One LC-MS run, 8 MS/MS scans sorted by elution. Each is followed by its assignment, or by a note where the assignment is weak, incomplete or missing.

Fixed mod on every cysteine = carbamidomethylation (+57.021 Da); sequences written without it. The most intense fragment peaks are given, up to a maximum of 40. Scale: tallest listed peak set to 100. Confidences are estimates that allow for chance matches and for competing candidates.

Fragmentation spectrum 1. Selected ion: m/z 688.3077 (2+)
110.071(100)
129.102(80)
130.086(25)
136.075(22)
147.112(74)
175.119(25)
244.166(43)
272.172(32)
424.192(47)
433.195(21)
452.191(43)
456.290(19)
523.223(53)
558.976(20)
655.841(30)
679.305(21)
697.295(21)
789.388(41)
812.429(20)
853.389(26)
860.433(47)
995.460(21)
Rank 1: ADAGHAGVSANM(+15.99)MK
Est. probability: 50%
Also possible: ADAGHAGVSANMM(+15.99)K (prob. 40%)
These differ only in where the modification sits.
Protein's organism: Homo sapiens
Ion assignments, assuming the first: 110.071 (H immonium), 129.102 (y1-H2O), 147.112 (y1), 523.223 (b6), 424.192 (a5), 452.191 (b5), 789.388 (y8-CH4SO), 853.389 (y8), 130.086 (y1-NH3), 679.305 (b8), 697.295 (y6)

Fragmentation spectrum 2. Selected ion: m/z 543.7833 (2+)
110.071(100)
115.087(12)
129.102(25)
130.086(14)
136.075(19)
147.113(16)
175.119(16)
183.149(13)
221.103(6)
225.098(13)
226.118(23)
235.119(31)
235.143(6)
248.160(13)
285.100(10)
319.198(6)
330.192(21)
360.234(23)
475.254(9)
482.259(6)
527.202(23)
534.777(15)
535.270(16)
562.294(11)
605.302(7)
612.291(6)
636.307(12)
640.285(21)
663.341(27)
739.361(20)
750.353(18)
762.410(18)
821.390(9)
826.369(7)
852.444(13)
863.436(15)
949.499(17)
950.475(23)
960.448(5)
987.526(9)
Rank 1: HPLGEAYATK
Est. probability: 99%
Matched intensity: 56%
Protein's organism: Homo sapiens
Residues the ladder does not order: G4-A6
Ion assignments: 110.071 (H immonium), 235.119 (b2), 129.102 (y1-H2O), 330.192 (b3-H2O), 739.361 (y7), 136.075 (Y immonium), 750.353 (b7-H2O), 949.499 (y9), 535.270 (precursor-NH3(2+)), 147.113 (y1), 534.777 (precursor-H2O(2+)), 130.086 (y1-NH3), 852.444 (y8), 248.160 (y2), 475.254 (y9(2+)), 821.390 (b8-H2O), 605.302 (b6), 319.198 (y3), 482.259 (y4)
Probably co-isolated: M(+15.99)HNQIPQVTSDGKR, 3+, precursor 542.94. Ions: 175.119 (y1), 285.100 (b2), 360.234 (y3), 527.202 (b4), 562.294 (y5), 640.285 (b5), 663.341 (y6), 762.410 (y7), 987.526 (y9)

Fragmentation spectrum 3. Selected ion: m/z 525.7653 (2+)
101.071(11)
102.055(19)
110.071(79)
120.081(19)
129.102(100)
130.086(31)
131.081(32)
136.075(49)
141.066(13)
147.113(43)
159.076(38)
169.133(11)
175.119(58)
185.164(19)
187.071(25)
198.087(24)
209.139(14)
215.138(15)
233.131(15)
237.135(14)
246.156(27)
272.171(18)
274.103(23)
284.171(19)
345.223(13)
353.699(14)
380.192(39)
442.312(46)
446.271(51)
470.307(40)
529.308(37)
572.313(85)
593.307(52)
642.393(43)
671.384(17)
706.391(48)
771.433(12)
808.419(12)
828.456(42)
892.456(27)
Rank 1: ASGELM(+15.99)TVAR
Est. probability: 99%
Matched intensity: 44%
Protein's organism: Homo sapiens
Residues the ladder does not order: A1-S2, G3-E4
Ion assignments: 175.119 (y1), 593.307 (y5), 446.271 (y4), 706.391 (y6), 642.393 (y6-CH4SO), 828.456 (y8-CH4SO), 159.076 (b2), 529.308 (y5-CH4SO), 131.081 (a2), 892.456 (y8), 246.156 (y2), 198.087 (b3-H2O), 274.103 (int. SGE), 102.055 (E immonium), 353.699 (y6(2+)), 345.223 (y3), 141.066 (b2-H2O), 771.433 (y7-CH4SO)

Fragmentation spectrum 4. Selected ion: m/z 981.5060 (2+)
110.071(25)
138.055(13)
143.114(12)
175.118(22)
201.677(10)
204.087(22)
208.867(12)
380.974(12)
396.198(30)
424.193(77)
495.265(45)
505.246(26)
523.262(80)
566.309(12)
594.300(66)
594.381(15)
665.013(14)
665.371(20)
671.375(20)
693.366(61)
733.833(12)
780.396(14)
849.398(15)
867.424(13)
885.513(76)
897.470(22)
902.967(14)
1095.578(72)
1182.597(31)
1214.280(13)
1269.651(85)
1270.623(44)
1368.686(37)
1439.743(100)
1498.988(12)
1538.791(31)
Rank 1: ASAGHVAVSSPTPETGPLQR
Est. probability: 90%
Matched intensity: 74%
Protein's organism: Homo sapiens
Residues the ladder does not order: A1-H5, P11-T12, P13-E14, T15-Q19
Ion assignments: 1439.743 (y14), 1269.651 (y12), 523.262 (b6), 424.193 (b5), 1095.578 (y10), 594.300 (b7), 693.366 (b8), 495.265 (a6), 1368.686 (y13), 1538.791 (y15), 1182.597 (y11), 396.198 (a5), 505.246 (b6-H2O), 110.071 (H immonium), 897.470 (y8), 175.118 (y1), 665.371 (a8), 671.375 (y6), 780.396 (b9), 867.424 (b10)

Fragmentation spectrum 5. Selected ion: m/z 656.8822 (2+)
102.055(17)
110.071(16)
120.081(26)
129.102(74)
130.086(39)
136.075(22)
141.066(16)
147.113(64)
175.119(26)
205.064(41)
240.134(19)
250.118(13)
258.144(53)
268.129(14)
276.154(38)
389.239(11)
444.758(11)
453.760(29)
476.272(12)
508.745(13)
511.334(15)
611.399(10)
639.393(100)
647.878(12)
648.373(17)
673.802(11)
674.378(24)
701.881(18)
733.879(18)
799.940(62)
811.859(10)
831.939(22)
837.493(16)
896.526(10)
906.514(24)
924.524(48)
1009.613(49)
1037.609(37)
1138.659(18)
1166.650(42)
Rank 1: TIFLKYASIEK
Est. probability: 90%
Matched intensity: 59%
Protein's organism: Homo sapiens
Residues the ladder does not order: T1-A7
Ion assignments: 129.102 (y1-H2O), 147.113 (y1), 258.144 (y2-H2O), 1009.613 (a9), 924.524 (b8), 1166.650 (b10), 130.086 (y1-NH3), 276.154 (y2), 1037.609 (b9), 453.760 (b8-H2O(2+)), 120.081 (F immonium), 906.514 (b8-H2O), 136.075 (Y immonium), 1138.659 (a10), 648.373 (precursor-NH3(2+)), 102.055 (E immonium), 837.493 (b7), 647.878 (precursor-H2O(2+)), 476.272 (y4), 389.239 (y3), 896.526 (a8)

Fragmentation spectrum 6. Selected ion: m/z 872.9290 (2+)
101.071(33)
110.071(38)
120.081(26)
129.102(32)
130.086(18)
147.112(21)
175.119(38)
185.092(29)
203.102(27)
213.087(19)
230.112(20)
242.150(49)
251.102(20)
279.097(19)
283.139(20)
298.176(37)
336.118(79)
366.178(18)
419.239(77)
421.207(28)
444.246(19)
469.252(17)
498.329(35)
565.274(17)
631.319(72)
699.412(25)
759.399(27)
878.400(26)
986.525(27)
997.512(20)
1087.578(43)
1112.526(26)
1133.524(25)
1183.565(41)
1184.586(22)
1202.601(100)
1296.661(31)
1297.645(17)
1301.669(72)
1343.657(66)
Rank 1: ATQTPLSWQELEGER
Est. probability: 60%
Ion assignments: 1343.657 (y11), 175.119 (y1), 101.071 (Q immonium), 1133.524 (y9), 283.139 (b3-H2O)
Probably co-isolated: TTLQVDTLNAELAAER, 2+, precursor 872.96. Ions: 203.102 (b2), 444.246 (b4), 759.399 (y7), 986.525 (y9), 1087.578 (y10), 1202.601 (y11), 1301.669 (y12)

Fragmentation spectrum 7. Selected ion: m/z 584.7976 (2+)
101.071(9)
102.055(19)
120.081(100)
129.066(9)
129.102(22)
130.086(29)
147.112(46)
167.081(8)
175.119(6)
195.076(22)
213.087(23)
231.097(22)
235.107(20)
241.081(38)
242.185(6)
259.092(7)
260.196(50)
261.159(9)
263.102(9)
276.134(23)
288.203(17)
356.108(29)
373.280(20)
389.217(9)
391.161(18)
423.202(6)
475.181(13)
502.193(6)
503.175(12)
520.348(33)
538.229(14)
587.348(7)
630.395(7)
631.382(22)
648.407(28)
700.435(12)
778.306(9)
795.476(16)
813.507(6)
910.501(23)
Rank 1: EEDFQFILK
Est. probability: 99%
Matched intensity: 83%
Protein's organism: Homo sapiens
Residues the ladder does not order: none
Ion assignments: 120.081 (F immonium), 260.196 (y2), 147.112 (y1), 241.081 (b2-H2O), 520.348 (y4), 356.108 (b3-H2O), 130.086 (y1-NH3), 648.407 (y5), 910.501 (y7), 276.134 (int. FQ), 231.097 (a2), 631.382 (y5-NH3), 129.102 (y1-H2O), 373.280 (y3), 235.107 (int. DF-CO), 102.055 (a1), 391.161 (int. DFQ), 795.476 (y6), 538.229 (int. DFQF), 503.175 (b4-H2O), 263.102 (int. DF), 778.306 (b6-H2O), 389.217 (int. QFI), 101.071 (Q immonium), 261.159 (int. FI), 259.092 (b2), 242.185 (y2-H2O), 423.202 (int. FQF)

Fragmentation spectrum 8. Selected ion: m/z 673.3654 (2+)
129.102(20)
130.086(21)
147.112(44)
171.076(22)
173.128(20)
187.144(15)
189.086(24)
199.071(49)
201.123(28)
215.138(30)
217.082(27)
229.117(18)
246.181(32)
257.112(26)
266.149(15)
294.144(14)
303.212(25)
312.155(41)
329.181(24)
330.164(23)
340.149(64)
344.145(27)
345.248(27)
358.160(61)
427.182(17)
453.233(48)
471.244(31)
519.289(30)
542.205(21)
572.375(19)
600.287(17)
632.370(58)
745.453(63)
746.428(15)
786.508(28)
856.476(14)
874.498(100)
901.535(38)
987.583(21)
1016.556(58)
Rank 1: ESLDDLTNLVVK
Est. probability: 99%
Matched intensity: 42%
Protein's organism: Homo sapiens
Residues the ladder does not order: E1-S2, L6-T7, N8-L9
Ion assignments: 1016.556 (y9), 199.071 (b2-H2O), 147.112 (y1), 312.155 (b3-H2O), 901.535 (y8), 246.181 (y2), 786.508 (y7), 217.082 (b2), 344.145 (int. LDD), 345.248 (y3), 329.181 (int. LTN), 189.086 (a2), 330.164 (b3), 542.205 (b5-H2O), 130.086 (y1-NH3), 129.102 (y1-H2O), 572.375 (y5), 427.182 (b4-H2O)

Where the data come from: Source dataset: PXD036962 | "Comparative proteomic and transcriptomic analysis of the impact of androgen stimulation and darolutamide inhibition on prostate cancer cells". Species: Homo sapiens. Sample conditions: strain: VCaP; material: prostate cancer cell line. The peptides result from digestion with trypsin. Data were collected with HCD fragmentation on Q Exactive Plus.